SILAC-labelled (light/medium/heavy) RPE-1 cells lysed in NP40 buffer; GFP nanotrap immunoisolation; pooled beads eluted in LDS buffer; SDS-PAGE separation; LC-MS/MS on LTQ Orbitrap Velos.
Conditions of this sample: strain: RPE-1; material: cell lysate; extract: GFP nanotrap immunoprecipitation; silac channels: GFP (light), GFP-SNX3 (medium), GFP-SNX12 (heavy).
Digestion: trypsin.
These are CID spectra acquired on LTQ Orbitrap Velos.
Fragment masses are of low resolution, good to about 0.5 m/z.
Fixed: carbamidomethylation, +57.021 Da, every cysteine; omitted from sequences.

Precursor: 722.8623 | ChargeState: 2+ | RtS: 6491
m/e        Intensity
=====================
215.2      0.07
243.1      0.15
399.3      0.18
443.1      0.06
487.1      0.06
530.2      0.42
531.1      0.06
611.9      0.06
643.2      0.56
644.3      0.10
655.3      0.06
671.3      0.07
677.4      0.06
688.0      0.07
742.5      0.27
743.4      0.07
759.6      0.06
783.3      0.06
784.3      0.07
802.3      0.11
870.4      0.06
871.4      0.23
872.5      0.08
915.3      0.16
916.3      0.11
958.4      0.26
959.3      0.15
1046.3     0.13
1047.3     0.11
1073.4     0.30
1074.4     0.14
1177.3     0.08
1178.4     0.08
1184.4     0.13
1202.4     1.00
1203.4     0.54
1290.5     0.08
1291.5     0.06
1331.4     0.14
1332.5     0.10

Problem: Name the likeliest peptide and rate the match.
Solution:
1. IEEDSEVLMMIK[+8.0142] (99%)

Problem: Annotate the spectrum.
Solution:
ion	m/z
a2+	215.2
b2+	243.1
y3+	399.3
b4+	487.1
y4+	530.2
y4+ 13C	531.1
y5+	643.2
y5+ 13C	644.3
y6+	742.5
y6+ 13C	743.4
b7-H2O+	784.3
b7+	802.3
y7+	871.4
y7+ 13C	872.5
b8+	915.3
b8+ 13C	916.3
y8+	958.4
y8+ 13C	959.3
b9+	1046.3
y9+	1073.4
y9+ 13C	1074.4
b10+	1177.3
y10-H2O+	1184.4
y10+	1202.4
y10+ 13C	1203.4
b11+	1290.5
b11+ 13C	1291.5
y11+	1331.4
y11+ 13C	1332.5